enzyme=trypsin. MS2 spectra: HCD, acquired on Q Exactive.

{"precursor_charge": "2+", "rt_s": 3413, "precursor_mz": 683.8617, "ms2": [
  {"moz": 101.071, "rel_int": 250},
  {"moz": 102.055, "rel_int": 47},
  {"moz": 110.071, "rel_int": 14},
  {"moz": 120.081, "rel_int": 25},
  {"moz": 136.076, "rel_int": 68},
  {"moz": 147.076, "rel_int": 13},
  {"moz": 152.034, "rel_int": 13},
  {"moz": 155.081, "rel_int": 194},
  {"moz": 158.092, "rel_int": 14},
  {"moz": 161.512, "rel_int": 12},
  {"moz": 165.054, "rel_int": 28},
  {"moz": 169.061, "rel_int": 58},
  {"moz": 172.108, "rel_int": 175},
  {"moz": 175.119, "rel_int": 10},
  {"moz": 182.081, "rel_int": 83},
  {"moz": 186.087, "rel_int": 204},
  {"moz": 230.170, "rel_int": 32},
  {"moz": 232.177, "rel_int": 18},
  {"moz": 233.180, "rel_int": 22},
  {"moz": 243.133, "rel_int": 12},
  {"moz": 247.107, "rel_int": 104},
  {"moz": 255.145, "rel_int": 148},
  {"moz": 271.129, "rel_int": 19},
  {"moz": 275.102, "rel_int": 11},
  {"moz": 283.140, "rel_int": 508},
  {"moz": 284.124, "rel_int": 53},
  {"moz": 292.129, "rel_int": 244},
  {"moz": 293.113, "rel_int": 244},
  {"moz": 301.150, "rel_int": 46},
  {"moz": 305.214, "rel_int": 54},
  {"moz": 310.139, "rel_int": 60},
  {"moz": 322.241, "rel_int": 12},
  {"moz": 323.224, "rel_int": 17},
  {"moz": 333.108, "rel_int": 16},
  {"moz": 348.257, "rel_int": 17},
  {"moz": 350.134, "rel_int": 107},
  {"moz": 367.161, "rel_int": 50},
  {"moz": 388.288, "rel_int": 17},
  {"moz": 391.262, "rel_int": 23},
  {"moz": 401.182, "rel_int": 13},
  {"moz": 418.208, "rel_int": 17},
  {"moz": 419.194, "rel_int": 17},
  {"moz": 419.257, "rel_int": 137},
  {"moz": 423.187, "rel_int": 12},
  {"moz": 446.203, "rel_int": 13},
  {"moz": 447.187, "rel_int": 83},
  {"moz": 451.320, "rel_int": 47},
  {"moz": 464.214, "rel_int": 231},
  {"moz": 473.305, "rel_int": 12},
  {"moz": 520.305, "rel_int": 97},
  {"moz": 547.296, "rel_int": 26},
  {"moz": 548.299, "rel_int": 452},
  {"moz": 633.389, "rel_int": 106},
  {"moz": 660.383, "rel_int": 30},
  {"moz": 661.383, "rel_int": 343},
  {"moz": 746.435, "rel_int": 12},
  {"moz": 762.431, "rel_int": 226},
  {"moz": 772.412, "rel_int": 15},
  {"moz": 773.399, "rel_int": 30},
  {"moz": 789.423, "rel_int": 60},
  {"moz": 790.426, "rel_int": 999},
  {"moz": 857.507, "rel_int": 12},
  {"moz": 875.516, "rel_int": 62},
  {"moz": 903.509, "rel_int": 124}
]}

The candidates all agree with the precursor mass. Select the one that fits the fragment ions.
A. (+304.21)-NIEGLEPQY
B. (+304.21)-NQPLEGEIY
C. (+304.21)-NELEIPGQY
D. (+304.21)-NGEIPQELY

C, namely (+304.21)-NELEIPGQY. Matching the b and y ions to the spectrum gives 4 for A, 2 for B, 9 for C and 2 for D.

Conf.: confident
Identified fragments: 101.07 = imm. Q; 102.06 = imm. E; 136.08 = imm. Y; 155.08 = int. PG; 158.09 = int. GQ-CO; 182.08 = y1; 186.09 = int. GQ; 243.13 = int. EL; 283.14 = int. PGQ; 292.13 = y2-H2O; 293.11 = y2-NH3; 305.21 = whole tag; 310.14 = y2; 350.13 = y3-NH3; 367.16 = y3; 391.26 = a1; 419.26 = b1; 446.20 = y4-H2O; 447.19 = y4-NH3; 464.21 = y4; 520.31 = a2; 548.30 = b2; 633.39 = a3; 661.38 = b3; 762.43 = a4; 772.41 = b4-H2O; 773.40 = b4-NH3; 790.43 = b4; 875.52 = a5; 903.51 = b5